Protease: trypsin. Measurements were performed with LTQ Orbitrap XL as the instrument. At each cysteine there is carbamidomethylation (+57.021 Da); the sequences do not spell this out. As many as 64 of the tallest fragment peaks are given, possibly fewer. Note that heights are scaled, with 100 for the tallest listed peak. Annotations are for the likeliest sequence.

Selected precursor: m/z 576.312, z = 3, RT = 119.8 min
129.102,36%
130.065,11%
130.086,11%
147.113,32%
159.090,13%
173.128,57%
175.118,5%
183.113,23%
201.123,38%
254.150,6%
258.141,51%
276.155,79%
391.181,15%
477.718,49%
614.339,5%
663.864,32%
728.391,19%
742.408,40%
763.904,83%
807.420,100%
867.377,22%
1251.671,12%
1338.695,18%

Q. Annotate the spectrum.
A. y1 +K at 147.113, y2 +E at 276.155, y3 +D at 391.181, y10++ at 614.339, y11++ +V at 663.864, y12++ +E at 728.391, y13++ +A at 763.904, y14++ +S at 807.420, b2 +LS at 201.123, y1-H2O at 129.102, y1-NH3 at 130.086, y2-H2O at 258.141, b2-H2O at 183.113, b3-H2O at 254.150, a2 at 173.128

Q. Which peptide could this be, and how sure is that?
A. LSAEVEDRPLIIDEK, 99%

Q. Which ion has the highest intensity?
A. Assignment for m/z 807.420: y14++, i.e. the last 14 residues (SAEVEDRPLIIDEK), charge 2+.

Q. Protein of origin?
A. Membrane fusion protein (MFP) family protein (PP_0166, Q88RG4), residues 140 to 154.

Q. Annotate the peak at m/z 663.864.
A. m/z: 663.864 | Ion: y11++ | Description: the last 11 residues (VEDRPLIIDEK), charge 2+